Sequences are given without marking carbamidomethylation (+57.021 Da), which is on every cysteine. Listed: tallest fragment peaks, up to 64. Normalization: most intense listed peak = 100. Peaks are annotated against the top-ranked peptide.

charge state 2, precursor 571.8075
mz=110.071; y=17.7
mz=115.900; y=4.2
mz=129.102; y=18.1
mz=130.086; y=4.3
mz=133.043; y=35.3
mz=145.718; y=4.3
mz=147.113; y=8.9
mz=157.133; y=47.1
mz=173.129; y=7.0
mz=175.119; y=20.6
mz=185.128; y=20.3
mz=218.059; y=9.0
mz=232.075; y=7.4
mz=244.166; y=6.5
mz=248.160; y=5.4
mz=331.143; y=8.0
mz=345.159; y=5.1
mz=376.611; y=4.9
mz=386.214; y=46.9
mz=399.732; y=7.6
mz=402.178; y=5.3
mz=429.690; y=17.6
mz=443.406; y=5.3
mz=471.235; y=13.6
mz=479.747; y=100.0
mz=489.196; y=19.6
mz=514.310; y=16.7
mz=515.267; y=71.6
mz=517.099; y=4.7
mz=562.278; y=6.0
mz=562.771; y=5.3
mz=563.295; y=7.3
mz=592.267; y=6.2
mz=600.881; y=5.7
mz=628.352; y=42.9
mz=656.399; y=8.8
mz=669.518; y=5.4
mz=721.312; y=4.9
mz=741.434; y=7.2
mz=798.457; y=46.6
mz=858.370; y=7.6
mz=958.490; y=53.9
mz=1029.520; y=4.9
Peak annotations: y1 = 175.119 | y3 = 386.214 | y4 = 514.310 | y5 = 628.352 | y6 = 741.434 | y7 = 798.457 | y7++ = 399.732 | y8 = 958.490 | y8++ = 479.747 | y9 = 1029.520 | b2 = 185.128 | b3 = 345.159 | b4 = 402.178 | b5 = 515.267 | y8-NH3++ = 471.235 | a2 = 157.133 | p-NH3++ = 563.295 | internal CG = 218.059 | internal AC = 232.075 | internal CGL = 331.143 | imm(C(cam)) = 133.043
Putative peptide: LACGLNKPNR
ID confidence: very strong
Elemental formula: C47H83N17O14S
Share of listed intensity explained: 76%
Bonds covered: 8 of 9
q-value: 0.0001
Protein: DNA polymerase eta (Polh, Q9JJN0)
Species: Mus musculus
Precursor neutral mass: 1141.600 Da

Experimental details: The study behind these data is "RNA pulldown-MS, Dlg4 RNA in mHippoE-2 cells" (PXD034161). The sample under study is from Mus musculus. The study seeks RNA-binding proteins that prefer m6A-modified RNA, using a biotinylated RNA bait from a known m6A site in the Dlg4 (PSD-95) mRNA 3'-UTR. Lysates of a mouse hippocampal cell line were pulled down with m6A-RNA, unmodified A-RNA or no RNA, and the eluates were compared by proteomics. Recorded for this sample: strain: mHippoE-2; material: hippocampal cell line lysate; extract: RNA pulldown, streptavidin-agarose, biotin elution. Digestion protease: trypsin. Note that the instrument was Q Exactive HF.